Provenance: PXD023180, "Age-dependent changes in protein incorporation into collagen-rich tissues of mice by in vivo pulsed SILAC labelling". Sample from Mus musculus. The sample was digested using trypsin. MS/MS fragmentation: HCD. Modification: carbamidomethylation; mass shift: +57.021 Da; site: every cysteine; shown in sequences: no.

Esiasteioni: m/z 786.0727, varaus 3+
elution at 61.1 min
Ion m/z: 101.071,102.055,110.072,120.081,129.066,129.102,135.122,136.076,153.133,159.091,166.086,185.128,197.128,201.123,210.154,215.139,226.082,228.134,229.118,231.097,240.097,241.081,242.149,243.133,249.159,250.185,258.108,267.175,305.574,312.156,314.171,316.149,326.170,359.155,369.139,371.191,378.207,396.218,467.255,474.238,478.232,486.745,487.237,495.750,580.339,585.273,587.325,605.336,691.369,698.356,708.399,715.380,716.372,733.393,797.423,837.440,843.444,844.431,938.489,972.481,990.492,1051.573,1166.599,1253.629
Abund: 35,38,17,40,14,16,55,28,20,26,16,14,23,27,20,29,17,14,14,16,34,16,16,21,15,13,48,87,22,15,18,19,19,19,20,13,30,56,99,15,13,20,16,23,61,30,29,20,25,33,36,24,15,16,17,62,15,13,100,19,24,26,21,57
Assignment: ENK[+6.0201]NLQQEISDLTEQIAEGGK[+6.0201]
Confidence: 0.99
Runners-up: none in contention
Mods: a heavy SILAC label on K3 and a heavy SILAC label on K21
Formula: C85[13C]12H162N28O39
Precursor mass error: +0.3 ppm
Matched intensity: 79%
Backbone bonds with an ion: 16 of 20
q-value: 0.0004
Peak identities: [(101.071, "immonium Q"), (102.055, "a1"), (135.122, "y1-H2O"), (153.133, "y1"), (185.128, "int(IA)"), (197.128, "int(LT-H2O)"), (201.123, "int(IS)"), (210.154, "y2"), (215.139, "int(LT)"), (226.082, "b2-H2O"), (228.134, "int(NL)"), (229.118, "int(DL)"), (231.097, "int(TE)"), (240.097, "int(QE-H2O)"), (242.149, "int(LQ)"), (243.133, "int(EI)"), (258.108, "int(QE)"), (267.175, "y3"), (314.171, "int(IAE)"), (316.149, "int(ISD)"), (359.155, "int(TEQ)"), (371.191, "int(QEI)"), (378.207, "b3"), (396.218, "y4"), (467.255, "y5"), (474.238, "b4-H2O"), (486.745, "b8-H2O^2"), (487.237, "b8-NH3^2"), (495.750, "b8^2"), (580.339, "y6"), (587.325, "b5-H2O"), (605.336, "b5"), (691.369, "y7-NH3"), (708.399, "y7"), (715.380, "b6-H2O"), (716.372, "b6-NH3"), (733.393, "b6"), (837.440, "y8"), (843.444, "b7-H2O"), (844.431, "b7-NH3"), (938.489, "y9"), (972.481, "b8-H2O"), (990.492, "b8"), (1051.573, "y10"), (1166.599, "y11"), (1253.629, "y12")]